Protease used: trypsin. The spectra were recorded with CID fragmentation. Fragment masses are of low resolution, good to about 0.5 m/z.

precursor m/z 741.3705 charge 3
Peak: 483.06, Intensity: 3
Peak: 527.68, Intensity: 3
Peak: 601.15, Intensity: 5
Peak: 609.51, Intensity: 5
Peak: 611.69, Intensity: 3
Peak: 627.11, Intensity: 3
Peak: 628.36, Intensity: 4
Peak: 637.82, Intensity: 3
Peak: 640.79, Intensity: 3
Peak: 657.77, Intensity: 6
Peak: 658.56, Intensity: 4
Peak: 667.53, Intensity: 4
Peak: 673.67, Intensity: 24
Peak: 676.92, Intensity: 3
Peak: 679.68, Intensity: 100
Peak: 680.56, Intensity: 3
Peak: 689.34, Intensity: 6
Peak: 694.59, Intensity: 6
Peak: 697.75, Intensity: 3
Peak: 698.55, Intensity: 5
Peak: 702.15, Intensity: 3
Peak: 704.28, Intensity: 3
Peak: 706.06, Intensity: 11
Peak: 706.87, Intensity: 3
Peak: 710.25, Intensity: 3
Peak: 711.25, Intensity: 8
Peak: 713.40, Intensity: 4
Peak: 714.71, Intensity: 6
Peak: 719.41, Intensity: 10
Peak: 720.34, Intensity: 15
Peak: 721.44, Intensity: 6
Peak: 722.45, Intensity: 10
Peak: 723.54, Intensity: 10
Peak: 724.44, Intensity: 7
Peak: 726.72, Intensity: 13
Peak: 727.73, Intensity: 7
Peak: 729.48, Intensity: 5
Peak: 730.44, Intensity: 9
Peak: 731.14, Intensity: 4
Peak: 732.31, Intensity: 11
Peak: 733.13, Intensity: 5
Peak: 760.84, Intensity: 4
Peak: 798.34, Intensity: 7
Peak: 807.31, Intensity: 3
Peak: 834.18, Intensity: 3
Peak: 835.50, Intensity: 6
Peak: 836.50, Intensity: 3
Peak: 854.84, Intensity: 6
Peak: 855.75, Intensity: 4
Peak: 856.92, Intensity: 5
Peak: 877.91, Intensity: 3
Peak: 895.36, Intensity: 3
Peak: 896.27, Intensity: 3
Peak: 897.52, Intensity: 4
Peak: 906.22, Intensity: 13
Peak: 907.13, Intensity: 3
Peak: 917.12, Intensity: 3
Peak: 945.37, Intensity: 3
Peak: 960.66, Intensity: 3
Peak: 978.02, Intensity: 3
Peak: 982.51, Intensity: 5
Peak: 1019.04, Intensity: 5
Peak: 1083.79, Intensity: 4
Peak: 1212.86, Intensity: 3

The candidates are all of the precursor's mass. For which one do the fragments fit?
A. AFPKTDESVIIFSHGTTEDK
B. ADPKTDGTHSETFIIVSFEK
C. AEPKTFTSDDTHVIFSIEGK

Answer B: ADPKTDGTHSETFIIVSFEK. Matching b and y ions: 2 for A, 13 for B and 4 for C.

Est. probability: 99%
Fragment assignments: 628.36 b6; 679.68 y18³⁺; 722.45 y6; 835.50 y7; 836.50 y7 iso1; 906.22 y16²⁺; 982.51 y8